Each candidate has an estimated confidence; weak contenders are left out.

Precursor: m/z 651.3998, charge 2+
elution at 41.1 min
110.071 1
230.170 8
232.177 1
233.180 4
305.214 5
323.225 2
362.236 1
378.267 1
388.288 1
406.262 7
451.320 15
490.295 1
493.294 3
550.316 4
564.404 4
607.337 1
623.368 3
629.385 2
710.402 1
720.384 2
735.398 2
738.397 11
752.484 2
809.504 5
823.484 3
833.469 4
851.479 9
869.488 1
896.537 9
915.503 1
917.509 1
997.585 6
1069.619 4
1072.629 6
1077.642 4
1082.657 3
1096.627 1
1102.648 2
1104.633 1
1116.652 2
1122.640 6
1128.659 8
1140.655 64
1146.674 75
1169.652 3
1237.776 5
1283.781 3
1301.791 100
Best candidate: [+304.2071]-TSGTSIK[+304.2071]
Reliability: tentative, 50%
Other possibilities: [+304.2071]-TSGTSLK[+304.2071], tentative, 50%
These differ only by I and L, which have the same mass.
Precursor neutral mass: 1300.785 Da
Peak assignments (top candidate): y1 = 451.320, y2 = 564.404, y4 = 752.484, y5 = 809.504, y6 = 896.537, b1 = 406.262, b2 = 493.294, b3 = 550.316, b5 = 738.397, b6 = 851.479, b5-H2O = 720.384, b6-H2O = 833.469, a1 = 378.267, a5 = 710.402, a6 = 823.484, prec = 1301.791, intact tag = 305.214

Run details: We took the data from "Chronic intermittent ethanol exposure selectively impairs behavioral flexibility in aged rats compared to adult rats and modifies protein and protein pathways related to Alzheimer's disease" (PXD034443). The analysed material came from Rattus norvegicus. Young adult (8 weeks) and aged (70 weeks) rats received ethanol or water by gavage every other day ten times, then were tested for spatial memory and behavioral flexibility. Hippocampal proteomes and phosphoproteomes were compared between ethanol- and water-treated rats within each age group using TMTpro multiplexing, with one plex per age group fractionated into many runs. Recorded for this sample: material: hippocampus; time: young adult (8 weeks old at start); tmt mix: ethanol gavage and water gavage rats; fraction: 8. Proteolysis: trypsin. The instrument was Q Exactive HF.